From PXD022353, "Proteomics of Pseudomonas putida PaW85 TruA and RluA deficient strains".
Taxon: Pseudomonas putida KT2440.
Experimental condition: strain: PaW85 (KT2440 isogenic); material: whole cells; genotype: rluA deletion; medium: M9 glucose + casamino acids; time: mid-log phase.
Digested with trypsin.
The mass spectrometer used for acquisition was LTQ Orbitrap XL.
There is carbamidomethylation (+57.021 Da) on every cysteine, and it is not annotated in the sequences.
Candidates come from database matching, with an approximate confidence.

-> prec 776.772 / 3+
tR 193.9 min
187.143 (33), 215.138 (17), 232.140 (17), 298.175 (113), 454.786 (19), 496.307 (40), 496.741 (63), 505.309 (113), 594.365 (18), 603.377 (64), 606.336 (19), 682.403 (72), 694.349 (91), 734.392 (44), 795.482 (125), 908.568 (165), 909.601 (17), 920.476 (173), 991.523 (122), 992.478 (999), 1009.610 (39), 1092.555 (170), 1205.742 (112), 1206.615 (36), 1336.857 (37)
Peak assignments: 694.349: y6, 992.478: y9 +PSN, 496.741: y9^2, 1206.615: y11 +TL, 682.403: b6, 795.482: b7 +I, 908.568: b8 +L, 454.786: b8^2, 1009.610: b9 +T, 505.309: b9^2, 496.307: b9-H2O^2, 1205.742: b11-H2O, 603.377: b11-H2O^2, 187.143: int(LT-CO), 215.138: int(LT), 298.175: int(LPS)
Peptide matches: {"RLQVGQILTLTLPSNPTTGYR": 0.90}
PTMs: none
Calculated monoisotopic mass: 2327.2961 Da
Explained intensity: 77%
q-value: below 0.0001
From protein: Proteinase inhibitor I42 chagasin domain-containing protein (PP_1442, Q88MX6)
Residues: 37-57
Organism: Pseudomonas putida
Observed mass: 2327.294 Da